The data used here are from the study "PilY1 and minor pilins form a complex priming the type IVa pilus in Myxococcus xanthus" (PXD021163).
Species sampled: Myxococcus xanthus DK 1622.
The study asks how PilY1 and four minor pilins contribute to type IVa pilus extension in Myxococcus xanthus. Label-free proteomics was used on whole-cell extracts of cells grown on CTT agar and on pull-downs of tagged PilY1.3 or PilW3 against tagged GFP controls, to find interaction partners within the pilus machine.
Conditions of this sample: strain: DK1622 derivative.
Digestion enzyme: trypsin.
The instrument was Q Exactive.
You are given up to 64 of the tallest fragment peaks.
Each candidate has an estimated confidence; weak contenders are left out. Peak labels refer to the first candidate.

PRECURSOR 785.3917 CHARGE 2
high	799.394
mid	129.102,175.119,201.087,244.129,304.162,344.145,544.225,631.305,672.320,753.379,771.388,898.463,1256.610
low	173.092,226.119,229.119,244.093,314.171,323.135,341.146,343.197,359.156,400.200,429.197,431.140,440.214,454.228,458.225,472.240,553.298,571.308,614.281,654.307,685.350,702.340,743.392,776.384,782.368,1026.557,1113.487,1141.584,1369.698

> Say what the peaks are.
175.119 (y1 +R), 304.162 (y2 +E), 631.305 (y5 +PTE), 702.340 (y6 +A), 799.394 (y7 +P), 400.200 (y7++), 898.463 (y8 +V), 1026.557 (y9 +K), 1141.584 (y10 +D), 1256.610 (y11 +D), 1369.698 (y12 +I), 685.350 (y12++), 201.087 (b2 +AE), 314.171 (b3 +I), 429.197 (b4 +D), 544.225 (b5 +D), 672.320 (b6 +K), 771.388 (b7 +V), 614.281 (y5-NH3), 782.368 (y7-NH3), 654.307 (b6-H2O), 753.379 (b7-H2O), 173.092 (a2), 743.392 (a7), 776.384 (precursor-H2O++), 229.119 (int ID), 244.129 (int DK), 343.197 (int DKV), 344.145 (int IDD), 359.156 (int DDK), 458.225 (int DDKV), 472.240 (int IDDK)

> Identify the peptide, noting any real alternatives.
{"AEIDDKVPAPTEER": "99%"}

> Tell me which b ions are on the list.
b2, b3, b4, b5, b6 and b7.

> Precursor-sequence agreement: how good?
The calculated m/z is 785.3914, so the error is +0.4 ppm.